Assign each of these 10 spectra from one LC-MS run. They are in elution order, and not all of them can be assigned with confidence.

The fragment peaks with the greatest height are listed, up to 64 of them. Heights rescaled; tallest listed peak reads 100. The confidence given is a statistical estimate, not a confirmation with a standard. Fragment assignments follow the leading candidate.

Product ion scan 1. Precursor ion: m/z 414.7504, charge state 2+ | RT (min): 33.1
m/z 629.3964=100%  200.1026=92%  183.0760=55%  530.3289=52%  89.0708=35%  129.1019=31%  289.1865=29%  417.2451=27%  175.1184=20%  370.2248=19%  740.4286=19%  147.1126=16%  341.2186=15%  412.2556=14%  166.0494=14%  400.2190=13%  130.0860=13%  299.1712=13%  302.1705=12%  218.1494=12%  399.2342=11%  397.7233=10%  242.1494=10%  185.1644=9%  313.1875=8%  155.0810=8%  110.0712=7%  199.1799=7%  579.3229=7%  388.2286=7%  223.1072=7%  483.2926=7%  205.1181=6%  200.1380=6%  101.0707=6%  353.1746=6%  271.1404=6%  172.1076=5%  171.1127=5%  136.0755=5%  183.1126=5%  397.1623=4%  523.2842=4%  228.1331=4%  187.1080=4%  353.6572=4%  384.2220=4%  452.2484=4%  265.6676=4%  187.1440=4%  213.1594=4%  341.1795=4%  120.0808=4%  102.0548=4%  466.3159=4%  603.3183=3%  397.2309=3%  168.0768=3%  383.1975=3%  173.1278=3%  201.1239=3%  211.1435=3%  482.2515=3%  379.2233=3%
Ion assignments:
m/z 147.1126: y1 +K
m/z 218.1494: y2 +A
m/z 289.1865: y3 +A
m/z 417.2451: y4 +Q
m/z 530.3289: y5 +I
m/z 265.6676: y5^2
m/z 629.3964: y6 +V
m/z 200.1026: b2 +AQ
m/z 299.1712: b3 +V
m/z 412.2556: b4 +I
m/z 129.1019: y1-18
m/z 130.0860: y1-17
m/z 200.1380: y2-18
m/z 201.1239: y2-17
m/z 399.2342: y4-18
m/z 400.2190: y4-17
m/z 740.4286: y7-17
m/z 183.0760: b2-17
m/z 523.2842: b5-17
m/z 172.1076: a2
m/z 185.1644: internal VI-28
m/z 213.1594: internal VI
m/z 228.1331: internal QV
m/z 242.1494: internal IQ
m/z 271.1404: internal QAA
m/z 313.1875: internal IQA
m/z 341.2186: internal QVI
m/z 384.2220: internal IQAA
m/z 101.0707: imm(Q)
ID: AQVIQAAK
Conf.: 99%
Monoisotopic mass: 827.4865 Da; Share of listed intensity explained: 70%; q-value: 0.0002

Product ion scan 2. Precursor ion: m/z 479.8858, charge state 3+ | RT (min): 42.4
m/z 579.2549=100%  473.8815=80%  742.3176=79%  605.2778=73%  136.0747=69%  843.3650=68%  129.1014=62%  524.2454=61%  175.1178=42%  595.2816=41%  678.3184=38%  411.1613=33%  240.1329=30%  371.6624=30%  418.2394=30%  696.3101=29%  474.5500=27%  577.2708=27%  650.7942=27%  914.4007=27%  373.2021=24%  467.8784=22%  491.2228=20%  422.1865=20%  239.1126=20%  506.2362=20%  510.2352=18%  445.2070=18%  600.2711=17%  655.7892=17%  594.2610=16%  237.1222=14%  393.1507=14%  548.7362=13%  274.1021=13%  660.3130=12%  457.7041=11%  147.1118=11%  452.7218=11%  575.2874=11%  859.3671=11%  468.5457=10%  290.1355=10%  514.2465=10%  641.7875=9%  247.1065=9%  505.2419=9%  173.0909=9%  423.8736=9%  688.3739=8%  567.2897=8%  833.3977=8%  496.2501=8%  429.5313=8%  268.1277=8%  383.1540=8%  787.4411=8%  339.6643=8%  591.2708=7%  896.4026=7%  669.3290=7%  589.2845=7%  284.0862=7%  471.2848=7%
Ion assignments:
m/z 175.1178: y1 +R
m/z 418.2394: y3 +KD
m/z 579.2549: y4 +C[+58.0055]
m/z 742.3176: y5 +Y
m/z 371.6624: y5^2
m/z 843.3650: y6 +T
m/z 422.1865: y6^2
m/z 914.4007: y7 +A
m/z 457.7041: y7^2
m/z 514.2465: y8^2 +L
m/z 600.2711: y10^2 +GD
m/z 650.7942: y11^2 +T
m/z 239.1126: b2 +HT
m/z 411.1613: b4 +GD
m/z 524.2454: b5 +L
m/z 595.2816: b6 +A
m/z 505.2419: y8-18^2
m/z 591.2708: y10-18^2
m/z 641.7875: y11-18^2
m/z 393.1507: b4-18
m/z 506.2362: b5-18
m/z 577.2708: b6-18
m/z 678.3184: b7-18
m/z 339.6643: b7-18^2
m/z 496.2501: a5
m/z 567.2897: a6
m/z 473.8815: p-18^3
m/z 173.0909: internal AT
m/z 274.1021: internal TGD
m/z 136.0747: imm(Y)
ID: HTGDLATYC[+58.0055]KDR
Conf.: 90%
From protein: Glyoxylate carboligase (ABID13_002831, A0AA41K554)

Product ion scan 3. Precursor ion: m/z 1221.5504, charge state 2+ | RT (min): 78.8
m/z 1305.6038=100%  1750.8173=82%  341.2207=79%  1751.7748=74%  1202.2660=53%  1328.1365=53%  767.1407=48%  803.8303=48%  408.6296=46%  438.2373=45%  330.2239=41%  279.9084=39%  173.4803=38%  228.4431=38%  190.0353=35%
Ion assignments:
m/z 341.2207: y3 +PPK
m/z 1305.6038: y13
m/z 1750.8173: y17
m/z 438.2373: y4-17
ID: QNQGYTPSFNPSSSGSQGYNPPK
Conf.: 60%

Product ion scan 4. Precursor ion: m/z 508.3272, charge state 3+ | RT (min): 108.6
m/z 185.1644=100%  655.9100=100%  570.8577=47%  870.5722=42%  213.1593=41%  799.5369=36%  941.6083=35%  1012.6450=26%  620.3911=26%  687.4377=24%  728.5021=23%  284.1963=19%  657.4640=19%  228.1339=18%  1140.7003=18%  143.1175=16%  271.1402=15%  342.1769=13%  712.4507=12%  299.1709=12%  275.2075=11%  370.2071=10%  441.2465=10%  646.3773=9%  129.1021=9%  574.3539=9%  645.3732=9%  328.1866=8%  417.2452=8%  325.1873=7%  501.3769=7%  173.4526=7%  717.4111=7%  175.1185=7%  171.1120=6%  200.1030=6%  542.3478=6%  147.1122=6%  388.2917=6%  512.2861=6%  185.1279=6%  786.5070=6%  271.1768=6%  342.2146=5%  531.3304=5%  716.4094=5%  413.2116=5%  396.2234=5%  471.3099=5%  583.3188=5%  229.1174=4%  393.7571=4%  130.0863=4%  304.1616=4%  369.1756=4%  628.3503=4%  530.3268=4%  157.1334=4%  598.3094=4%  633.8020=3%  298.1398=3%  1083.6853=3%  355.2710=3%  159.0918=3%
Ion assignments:
m/z 147.1122: y1 +K
m/z 275.2075: y2 +K
m/z 388.2917: y3 +L
m/z 501.3769: y4 +L
m/z 657.4640: y6 +GV
m/z 728.5021: y7 +A
m/z 799.5369: y8 +A
m/z 870.5722: y9 +A
m/z 941.6083: y10 +A
m/z 471.3099: y10^2
m/z 1012.6450: y11 +A
m/z 1083.6853: y12 +A
m/z 542.3478: y12^2
m/z 1140.7003: y13 +G
m/z 570.8577: y13^2
m/z 620.3911: y14^2 +V
m/z 655.9100: y15^2 +A
m/z 712.4507: y16^2 +I
m/z 213.1593: b2 +VI
m/z 284.1963: b3 +A
m/z 129.1021: y1-18
m/z 130.0863: y1-17
m/z 185.1644: a2
m/z 143.1175: internal AV-28
m/z 157.1334: internal IA-28
m/z 171.1120: internal AV
m/z 185.1279: internal IA
m/z 200.1030: internal GAA
m/z 228.1339: internal AVG
m/z 271.1402: internal GAAA
m/z 299.1709: internal AVGA
m/z 355.2710: internal LLK
ID: VIAVGAAAAAAGVLLKK
Conf.: 99%
Monoisotopic mass: 1521.9606 Da; Share of listed intensity explained: 76%; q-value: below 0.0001; From protein: Oleate hydratase (CLOSTASPAR_00020, C0CSS6)

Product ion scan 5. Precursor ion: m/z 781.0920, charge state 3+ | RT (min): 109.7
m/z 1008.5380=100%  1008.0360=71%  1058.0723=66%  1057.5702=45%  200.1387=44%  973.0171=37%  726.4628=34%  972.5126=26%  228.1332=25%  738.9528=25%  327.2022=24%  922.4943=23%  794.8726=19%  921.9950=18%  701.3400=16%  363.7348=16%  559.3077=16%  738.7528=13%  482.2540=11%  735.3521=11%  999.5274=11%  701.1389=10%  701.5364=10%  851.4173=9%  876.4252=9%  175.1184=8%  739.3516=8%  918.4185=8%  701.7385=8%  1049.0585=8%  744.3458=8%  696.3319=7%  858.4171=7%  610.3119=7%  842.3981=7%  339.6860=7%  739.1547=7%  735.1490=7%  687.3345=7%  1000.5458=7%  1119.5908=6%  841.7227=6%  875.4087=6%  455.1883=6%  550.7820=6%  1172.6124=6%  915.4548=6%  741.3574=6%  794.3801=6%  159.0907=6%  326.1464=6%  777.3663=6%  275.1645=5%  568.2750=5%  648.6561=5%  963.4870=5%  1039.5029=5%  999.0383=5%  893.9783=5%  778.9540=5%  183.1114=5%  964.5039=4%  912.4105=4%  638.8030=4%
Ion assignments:
m/z 175.1184: y1 +R
m/z 726.4628: y6
m/z 363.7348: y6^2
m/z 778.9540: y13^2
m/z 921.9950: y16^2 +GND
m/z 972.5126: y17^2 +T
m/z 1008.0360: y18^2 +A
m/z 1057.5702: y19^2 +V
m/z 228.1332: b2 +NL
m/z 327.2022: b3 +V
m/z 999.0383: y18-18^2
m/z 999.5274: y18-17^2
m/z 1049.0585: y19-17^2
m/z 482.2540: b5-17
m/z 200.1387: a2
m/z 922.4943: y16^2 isotope
m/z 973.0171: y17^2 isotope
m/z 1008.5380: y18^2 isotope
m/z 1058.0723: y19^2 isotope
ID: NLVATGNDIERDFGIPIVNKR
Conf.: 90%
Monoisotopic mass: 2340.2550 Da; Share of listed intensity explained: 62%; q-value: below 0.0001; From protein: UPF0210 protein CLOSTASPAR_02646 (CLOSTASPAR_02646, C0D065)

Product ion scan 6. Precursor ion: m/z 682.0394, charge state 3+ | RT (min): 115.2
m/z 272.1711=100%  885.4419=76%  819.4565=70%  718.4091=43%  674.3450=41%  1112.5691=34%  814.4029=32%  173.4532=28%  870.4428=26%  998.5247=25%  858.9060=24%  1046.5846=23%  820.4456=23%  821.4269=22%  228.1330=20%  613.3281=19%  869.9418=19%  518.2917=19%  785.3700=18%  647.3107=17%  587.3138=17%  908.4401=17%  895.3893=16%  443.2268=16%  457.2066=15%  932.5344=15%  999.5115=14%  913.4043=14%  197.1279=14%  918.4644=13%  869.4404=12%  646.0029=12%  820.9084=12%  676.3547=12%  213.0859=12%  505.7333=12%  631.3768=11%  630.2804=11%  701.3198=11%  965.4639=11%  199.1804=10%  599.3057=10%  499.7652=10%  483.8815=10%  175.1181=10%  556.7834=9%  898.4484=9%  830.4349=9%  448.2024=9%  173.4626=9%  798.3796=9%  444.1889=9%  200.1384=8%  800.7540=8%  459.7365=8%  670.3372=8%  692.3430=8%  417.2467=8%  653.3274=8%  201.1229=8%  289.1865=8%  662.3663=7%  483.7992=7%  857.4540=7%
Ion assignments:
m/z 289.1865: y3 +AAK
m/z 417.2467: y5 +GA
m/z 518.2917: y6 +T
m/z 631.3768: y7 +L
m/z 718.4091: y8 +S
m/z 819.4565: y9 +T
m/z 932.5344: y10 +L
m/z 1046.5846: y11 +N
m/z 630.2804: b6
m/z 814.4029: b8 +LA
m/z 885.4419: b9 +A
m/z 443.2268: b9^2
m/z 998.5247: b10 +L
m/z 499.7652: b10^2
m/z 1112.5691: b11 +N
m/z 556.7834: b11^2
m/z 613.3281: b12^2 +L
m/z 200.1384: y2-18
m/z 201.1229: y2-17
m/z 869.9418: b18-17^2
m/z 228.1330: internal LN
m/z 870.4428: b18-17^2 isotope
ID: GSDRVDLAALNLTSLTGAAAK
Conf.: 98%
Monoisotopic mass: 2043.0960 Da; Share of listed intensity explained: 44%; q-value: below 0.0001; From protein: PASTA domain protein (CLOSTASPAR_05870, C0D9C0)

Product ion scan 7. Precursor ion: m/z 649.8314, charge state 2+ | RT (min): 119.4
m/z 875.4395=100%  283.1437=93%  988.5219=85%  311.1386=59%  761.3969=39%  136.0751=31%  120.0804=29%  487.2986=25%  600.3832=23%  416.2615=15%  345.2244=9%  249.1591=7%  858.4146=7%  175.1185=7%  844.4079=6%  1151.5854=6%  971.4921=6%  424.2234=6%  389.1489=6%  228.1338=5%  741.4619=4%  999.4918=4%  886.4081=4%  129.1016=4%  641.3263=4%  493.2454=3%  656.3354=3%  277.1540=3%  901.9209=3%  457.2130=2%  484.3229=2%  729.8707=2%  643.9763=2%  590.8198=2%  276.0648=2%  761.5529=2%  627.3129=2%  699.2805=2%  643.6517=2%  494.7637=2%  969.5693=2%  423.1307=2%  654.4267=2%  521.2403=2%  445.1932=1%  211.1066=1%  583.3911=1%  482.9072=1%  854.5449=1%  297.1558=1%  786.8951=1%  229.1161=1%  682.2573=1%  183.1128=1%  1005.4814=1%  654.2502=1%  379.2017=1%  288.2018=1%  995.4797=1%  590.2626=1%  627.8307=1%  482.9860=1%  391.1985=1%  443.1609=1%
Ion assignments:
m/z 175.1185: y1 +R
m/z 288.2018: y2 +L
m/z 345.2244: y3 +G
m/z 416.2615: y4 +A
m/z 487.2986: y5 +A
m/z 600.3832: y6 +L
m/z 761.3969: y7 +C[+58.0055]
m/z 875.4395: y8 +N
m/z 988.5219: y9 +I
m/z 494.7637: y9^2
m/z 1151.5854: y10 +Y
m/z 311.1386: b2 +FY
m/z 424.2234: b3 +I
m/z 699.2805: b5 +NC[+58.0055]
m/z 858.4146: y8-17
m/z 971.4921: y9-17
m/z 521.2403: b4-17
m/z 682.2573: b5-17
m/z 283.1437: a2
m/z 228.1338: internal IN
m/z 249.1591: internal YI-28
m/z 276.0648: internal NC[+58.0055]
m/z 277.1540: internal YI
m/z 389.1489: internal INC[+58.0055]
m/z 391.1985: internal YIN
m/z 120.0804: imm(F)
m/z 136.0751: imm(Y)
ID: FYINC[+58.0055]LAAGLR
Conf.: 90%

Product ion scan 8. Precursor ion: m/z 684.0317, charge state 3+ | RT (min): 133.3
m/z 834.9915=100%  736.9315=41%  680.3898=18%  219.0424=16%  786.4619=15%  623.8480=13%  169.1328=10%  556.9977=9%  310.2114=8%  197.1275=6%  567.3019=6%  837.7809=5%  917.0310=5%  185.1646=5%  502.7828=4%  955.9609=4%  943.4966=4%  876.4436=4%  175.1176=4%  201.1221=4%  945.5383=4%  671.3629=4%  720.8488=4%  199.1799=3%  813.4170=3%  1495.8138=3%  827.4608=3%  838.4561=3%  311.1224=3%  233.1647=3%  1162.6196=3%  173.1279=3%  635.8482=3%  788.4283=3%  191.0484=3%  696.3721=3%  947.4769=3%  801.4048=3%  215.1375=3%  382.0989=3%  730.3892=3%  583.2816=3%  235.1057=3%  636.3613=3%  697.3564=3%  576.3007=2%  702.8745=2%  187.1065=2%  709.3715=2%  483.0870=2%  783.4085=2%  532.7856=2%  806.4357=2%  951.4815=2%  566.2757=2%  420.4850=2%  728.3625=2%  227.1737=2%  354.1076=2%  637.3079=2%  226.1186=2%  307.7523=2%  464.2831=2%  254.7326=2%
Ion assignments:
m/z 175.1176: y1 +R
m/z 502.7828: y9^2
m/z 567.3019: y10^2 +E
m/z 623.8480: y11^2 +L
m/z 680.3898: y12^2 +I
m/z 736.9315: y13^2 +L
m/z 786.4619: y14^2 +V
m/z 834.9915: y15^2 +P
m/z 556.9977: y15^3
m/z 219.0424: b2 +C[+58.0055]G
m/z 191.0484: a2
m/z 354.1076: a3
m/z 169.1328: internal PV-28
m/z 197.1275: internal PV
m/z 199.1799: internal LI-28
m/z 227.1737: internal LI
m/z 310.2114: internal PVL
ID: C[+58.0055]GYPVLILETGFPSAIRR
Conf.: 90%
From protein: Selenium-dependent molybdenum cofactor biosynthesis protein YqeB (yqeB, A0ABV1DFD7)

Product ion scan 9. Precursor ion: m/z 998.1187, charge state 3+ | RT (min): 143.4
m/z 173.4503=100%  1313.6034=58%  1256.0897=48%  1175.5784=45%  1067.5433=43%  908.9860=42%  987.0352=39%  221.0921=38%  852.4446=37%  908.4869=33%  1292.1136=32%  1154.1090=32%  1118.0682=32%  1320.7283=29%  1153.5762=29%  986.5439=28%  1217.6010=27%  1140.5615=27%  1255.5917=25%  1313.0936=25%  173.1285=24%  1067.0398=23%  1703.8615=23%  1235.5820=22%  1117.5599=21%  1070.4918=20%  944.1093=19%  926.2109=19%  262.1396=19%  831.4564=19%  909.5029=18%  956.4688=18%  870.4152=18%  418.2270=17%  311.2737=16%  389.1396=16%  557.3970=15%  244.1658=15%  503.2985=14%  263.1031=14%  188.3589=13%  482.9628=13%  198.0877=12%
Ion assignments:
m/z 262.1396: y2 +DK
m/z 418.2270: y4 +GV
m/z 908.4869: y17^2
m/z 986.5439: y19^2 +GV
m/z 1067.0398: y20^2 +C[+58.0055]
m/z 1117.5599: y21^2 +T
m/z 1255.5917: y23^2 +C[+58.0055]D
m/z 1313.0936: y24^2 +D
m/z 221.0921: b2 +YG
m/z 908.9860: y17^2 isotope
m/z 1067.5433: y20^2 isotope
m/z 1118.0682: y21^2 isotope
m/z 1256.0897: y23^2 isotope
m/z 1313.6034: y24^2 isotope
ID: YGFDC[+58.0055]DTC[+58.0055]GVITAIDEQSKDIALGVDK
Conf.: 90%
From protein: S-adenosylmethionine synthase (metK, C0CTJ8)

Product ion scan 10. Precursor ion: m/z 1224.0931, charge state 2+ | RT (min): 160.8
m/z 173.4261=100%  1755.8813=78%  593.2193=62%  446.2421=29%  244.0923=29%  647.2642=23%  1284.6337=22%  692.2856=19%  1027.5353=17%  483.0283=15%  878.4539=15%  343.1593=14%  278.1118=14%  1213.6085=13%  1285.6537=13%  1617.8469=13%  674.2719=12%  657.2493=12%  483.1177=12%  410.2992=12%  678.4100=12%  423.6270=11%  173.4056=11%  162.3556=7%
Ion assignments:
m/z 678.4100: y6
m/z 1027.5353: y9 +AYD
m/z 1213.6085: y11 +AD
m/z 1284.6337: y12 +A
m/z 1755.8813: y16
m/z 878.4539: y16^2
m/z 593.2193: b5
m/z 692.2856: b6 +V
m/z 674.2719: b6-18
m/z 244.0923: internal NE
m/z 278.1118: internal YN
m/z 343.1593: internal NEV
ID: DAYNEVPVQFAADAYDAIYAIK
Conf.: 45%
Alternatives: DAYNEVPVQFAADAYDAIYALK - 45%

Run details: Study of urolithin metabolism by gut Enterocloster species. Cultures of E. asparagiformis, E. citroniae and E. pacaense were treated with urolithin M6 or DMSO vehicle, and untargeted proteomics was used to find proteins induced by the urolithin, leading to a 10-hydroxy urolithin dehydroxylase operon (uxd). The sample: material: cell lysate; treatment: vehicle (DMSO); time: 4 h. The peptides come from proteins digested with trypsin. Mass spectrometer: Orbitrap Fusion.